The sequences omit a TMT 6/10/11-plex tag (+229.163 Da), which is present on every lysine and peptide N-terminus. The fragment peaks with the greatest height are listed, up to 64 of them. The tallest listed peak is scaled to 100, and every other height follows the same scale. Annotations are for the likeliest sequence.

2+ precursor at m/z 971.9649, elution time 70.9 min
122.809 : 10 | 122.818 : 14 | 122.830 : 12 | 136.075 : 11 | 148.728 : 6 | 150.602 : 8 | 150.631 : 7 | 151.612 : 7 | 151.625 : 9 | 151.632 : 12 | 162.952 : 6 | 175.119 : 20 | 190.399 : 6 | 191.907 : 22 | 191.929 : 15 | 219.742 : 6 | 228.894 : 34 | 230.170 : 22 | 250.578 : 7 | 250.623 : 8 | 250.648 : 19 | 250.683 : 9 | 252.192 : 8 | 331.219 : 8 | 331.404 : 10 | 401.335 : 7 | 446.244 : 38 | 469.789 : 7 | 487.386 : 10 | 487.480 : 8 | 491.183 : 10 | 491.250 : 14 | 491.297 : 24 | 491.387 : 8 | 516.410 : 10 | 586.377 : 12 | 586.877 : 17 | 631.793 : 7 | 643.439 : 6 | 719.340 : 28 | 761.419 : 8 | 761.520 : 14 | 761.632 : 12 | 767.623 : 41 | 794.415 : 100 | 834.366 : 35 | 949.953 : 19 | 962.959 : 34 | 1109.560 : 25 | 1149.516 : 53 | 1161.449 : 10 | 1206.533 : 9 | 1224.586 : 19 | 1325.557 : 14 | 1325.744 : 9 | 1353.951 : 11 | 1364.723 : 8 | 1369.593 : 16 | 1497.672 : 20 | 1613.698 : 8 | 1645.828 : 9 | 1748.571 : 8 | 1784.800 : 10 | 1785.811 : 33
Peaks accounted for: 136.075 is immonium Y, 175.119 is y1, 230.170 is cleaved tag, 331.219 is b1, 446.244 is b2, 719.340 is b5, 794.415 is y7, 834.366 is b6, 962.959 is p-H2O 2+, 1109.560 is y10, 1149.516 is b9, 1206.533 is b10, 1224.586 is y11, 1369.593 is b11, 1497.672 is y14
Proposed peptide: TDTGDDTVDGYVQTAR
Conf.: 0.99
Molecular formula: C77[13C]4H128N21[15N]O33 | Precursor mass error: +1.7 ppm | Explained intensity: 43% | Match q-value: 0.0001 | Measured neutral mass: 1941.915 Da | Order not fixed by the main ion series: T3-D5, T7-D9, V12-A15

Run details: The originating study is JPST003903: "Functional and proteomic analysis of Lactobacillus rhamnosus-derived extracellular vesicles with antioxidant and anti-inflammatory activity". This one is from Lacticaseibacillus rhamnosus. Conditions of this sample: strain: BS-Pro-8 (KCTC 15876BP); material: bacterial vesicles (extracellular vesicles and cell-derived vesicles, pooled); method: TMT 6-plex, nano-LC C18, Orbitrap Exploris 480; tmt channels: extracellular vesicles and cell-derived vesicles. Proteins were digested with trypsin. Acquired with HCD fragmentation.